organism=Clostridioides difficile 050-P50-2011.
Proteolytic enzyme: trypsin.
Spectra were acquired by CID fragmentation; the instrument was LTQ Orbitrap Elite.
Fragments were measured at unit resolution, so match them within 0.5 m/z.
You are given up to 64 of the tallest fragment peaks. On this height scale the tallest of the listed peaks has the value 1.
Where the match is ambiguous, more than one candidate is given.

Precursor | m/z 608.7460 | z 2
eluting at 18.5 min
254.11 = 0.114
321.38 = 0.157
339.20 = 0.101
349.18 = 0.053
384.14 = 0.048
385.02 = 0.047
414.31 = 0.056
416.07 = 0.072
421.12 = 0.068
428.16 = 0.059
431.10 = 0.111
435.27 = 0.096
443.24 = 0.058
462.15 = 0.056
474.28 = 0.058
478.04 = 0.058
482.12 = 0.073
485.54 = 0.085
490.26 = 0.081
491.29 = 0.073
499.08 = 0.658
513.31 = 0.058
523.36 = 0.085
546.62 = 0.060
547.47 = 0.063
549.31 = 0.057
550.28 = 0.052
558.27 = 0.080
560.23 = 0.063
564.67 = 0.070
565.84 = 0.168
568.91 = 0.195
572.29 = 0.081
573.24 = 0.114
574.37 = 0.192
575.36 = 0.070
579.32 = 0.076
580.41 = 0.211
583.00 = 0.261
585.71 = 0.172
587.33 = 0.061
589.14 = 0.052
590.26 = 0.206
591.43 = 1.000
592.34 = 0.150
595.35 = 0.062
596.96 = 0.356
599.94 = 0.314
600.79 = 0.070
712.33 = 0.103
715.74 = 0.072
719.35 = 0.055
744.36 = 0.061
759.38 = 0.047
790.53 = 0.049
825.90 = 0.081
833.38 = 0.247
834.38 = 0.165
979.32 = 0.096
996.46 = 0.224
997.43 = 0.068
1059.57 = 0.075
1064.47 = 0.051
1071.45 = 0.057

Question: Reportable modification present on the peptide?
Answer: No, there is none to report.

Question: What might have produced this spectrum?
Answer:
#1 GYYNDNDNNK, almost certain

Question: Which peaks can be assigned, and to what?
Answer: y4 490.26 | y6 719.35 | y7 833.38 | y8 996.46 | y8(2+) 499.08 | y9(2+) 580.41 | b3 384.14 | y5-17 587.33 | y8-17 979.32 | b5-18 595.35 | p-18(2+) 599.94 | y7 isotope 834.38 | y8 isotope 997.43

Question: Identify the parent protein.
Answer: Penicillin-binding protein 1A (mrcA, A0AAX3GY17), residues 2 to 11 (not unique: other genes encoding it, 2).

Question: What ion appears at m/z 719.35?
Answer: The signal at m/z 719.35 is annotated y6: the last 6 residues (DNDNNK), charge 1+.

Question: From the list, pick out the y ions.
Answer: y4, y6, y7, y8 and y9.

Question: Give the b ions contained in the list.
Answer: b3.